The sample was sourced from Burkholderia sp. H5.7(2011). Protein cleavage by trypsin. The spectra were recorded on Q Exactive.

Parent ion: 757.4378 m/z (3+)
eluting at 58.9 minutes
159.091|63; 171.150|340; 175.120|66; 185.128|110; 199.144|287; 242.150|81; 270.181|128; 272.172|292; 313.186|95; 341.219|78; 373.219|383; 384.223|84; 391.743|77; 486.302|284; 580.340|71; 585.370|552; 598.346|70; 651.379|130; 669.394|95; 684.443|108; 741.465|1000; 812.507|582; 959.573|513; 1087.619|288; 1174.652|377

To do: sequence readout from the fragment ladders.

A neutral mass of 2269.292 Da follows from the precursor at m/z 757.4378 with charge 3+.

With water plus a proton (19.018) as the starting point, the y ladder from the C-terminus reads:
y1 175.120: +156.102 = R
y2 272.172: +97.052 = P
y3 373.219: +101.047 = T
y4 486.302: +113.083 = L/I
y5 585.370: +99.068 = V
y6 684.443: +99.073 = V
y7 741.465: +57.022 = G
y8 812.507: +71.042 = A
y9 959.573: +147.066 = F
y10 1087.619: +128.046 = Q
y11 1174.652: +87.033 = S
From the last y ion to the whole peptide (MH+): 1095.65 = an unread stretch

Beginning at a proton (1.007), read the b ions from the N-terminus:
b2 199.144: +198.137 = a mass that would fit V + V
b3 270.181: +71.037 = A
b4 341.219: +71.038 = A
b 669.394: +328.175 = an unread stretch

The complement of y 1174.652 lies 427.26 from b 669.394: an unread stretch

Reading, N- to C-terminus: <gap 198.137>AA<gap 328.175><gap 427.26>SQFAGVVLTPR (unresolved stretches are given as masses). Leu and Ile weigh the same, so both are written L.

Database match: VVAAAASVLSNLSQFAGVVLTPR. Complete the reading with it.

Gap 198.137 -> VV (198.137)
Gap 328.175 -> AASV (328.175)
Gap 427.26 -> LSNL (427.243)
The whole peptide comes to 2269.279 Da, against 2269.292 measured.

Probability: 0.99
Ions assigned: a2 171.150 | y1 175.120 | b2 199.144 | int VAA 242.150 | b3 270.181 | y2 272.172 | int VAAA 313.186 | b4 341.219 | y3 373.219 | y4 486.302 | y5 585.370 | b8-H2O 651.379 | b8 669.394 | y6 684.443 | y7 741.465 | y8 812.507 | y9 959.573 | y10 1087.619 | y11 1174.652